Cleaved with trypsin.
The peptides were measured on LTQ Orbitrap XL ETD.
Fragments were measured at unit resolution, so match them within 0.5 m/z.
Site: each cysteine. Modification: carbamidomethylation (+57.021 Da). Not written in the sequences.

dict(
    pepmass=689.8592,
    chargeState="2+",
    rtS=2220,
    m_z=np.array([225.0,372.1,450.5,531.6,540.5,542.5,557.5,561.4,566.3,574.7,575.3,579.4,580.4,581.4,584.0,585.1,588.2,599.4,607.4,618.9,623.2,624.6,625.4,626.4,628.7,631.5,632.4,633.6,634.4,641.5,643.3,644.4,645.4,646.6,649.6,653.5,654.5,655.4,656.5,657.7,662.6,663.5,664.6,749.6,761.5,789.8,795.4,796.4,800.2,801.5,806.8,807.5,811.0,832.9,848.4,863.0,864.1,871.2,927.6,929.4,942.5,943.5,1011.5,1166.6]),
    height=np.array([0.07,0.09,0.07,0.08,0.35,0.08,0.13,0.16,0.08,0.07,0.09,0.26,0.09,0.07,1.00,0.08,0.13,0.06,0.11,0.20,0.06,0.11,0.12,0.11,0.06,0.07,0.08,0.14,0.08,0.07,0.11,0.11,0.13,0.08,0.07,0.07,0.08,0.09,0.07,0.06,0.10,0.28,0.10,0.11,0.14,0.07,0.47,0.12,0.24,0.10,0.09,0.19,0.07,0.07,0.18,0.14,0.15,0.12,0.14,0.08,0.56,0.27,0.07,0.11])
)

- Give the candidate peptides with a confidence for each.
  LVSHFTDEFKR - confident, 99%

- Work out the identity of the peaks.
  y3 (450.5); y8^2 (540.5); y4-H2O (561.4); b5-H2O (566.3); y4 (579.4); y4 M+1 (580.4); y9^2 (584.0); y6 (795.4); y6 M+1 (796.4); b8 (929.4); y7 (942.5); y7 M+1 (943.5); y9 (1166.6)

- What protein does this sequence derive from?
  Glucose-regulated protein 78 (TCDM_07868, V5B942), residues 72 to 82.